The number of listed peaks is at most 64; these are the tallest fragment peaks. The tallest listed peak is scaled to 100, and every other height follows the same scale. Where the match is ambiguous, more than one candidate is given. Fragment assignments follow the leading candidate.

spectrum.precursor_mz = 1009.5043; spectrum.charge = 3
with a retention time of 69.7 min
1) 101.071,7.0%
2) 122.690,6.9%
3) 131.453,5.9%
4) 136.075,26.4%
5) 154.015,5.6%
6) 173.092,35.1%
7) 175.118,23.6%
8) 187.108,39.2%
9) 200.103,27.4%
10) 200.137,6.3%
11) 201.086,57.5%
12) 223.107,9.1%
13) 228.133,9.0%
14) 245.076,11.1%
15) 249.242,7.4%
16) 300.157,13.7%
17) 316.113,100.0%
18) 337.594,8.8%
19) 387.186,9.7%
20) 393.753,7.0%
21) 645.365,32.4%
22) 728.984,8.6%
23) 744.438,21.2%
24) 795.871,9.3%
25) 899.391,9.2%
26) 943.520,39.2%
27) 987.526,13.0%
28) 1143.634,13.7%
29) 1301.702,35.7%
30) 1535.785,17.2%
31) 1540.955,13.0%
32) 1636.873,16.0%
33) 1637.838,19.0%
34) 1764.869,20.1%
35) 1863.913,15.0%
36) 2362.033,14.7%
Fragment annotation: 175.118 (y1 +R), 645.365 (y5), 744.438 (y6 +V), 943.520 (y8 +AQ), 1143.634 (y10 +SL), 1301.702 (y12 +GT), 1636.873 (y15 +TSF), 201.086 (b2 +AE), 316.113 (b3 +D), 987.526 (y18-H2O++), 173.092 (a2), 187.108 (int(VS)), 200.103 (int(AQ)), 200.137 (int(QV-CO)), 228.133 (int(QV)), 245.076 (int(ED)), 101.071 (immonium Q), 136.075 (immonium Y)
Top candidate: AEDVSYGELAQVQTSFGTSLAQVNKLDR [90%]
Calculated mass: 3025.4993 Da
Mass error: -2.7 ppm
Backbone bonds with an ion: 9 of 27

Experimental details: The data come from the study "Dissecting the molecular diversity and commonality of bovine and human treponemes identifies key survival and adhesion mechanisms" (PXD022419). Conditions of this sample: material: cell pellet. Proteolysis was carried out with trypsin. Instrument: Q Exactive.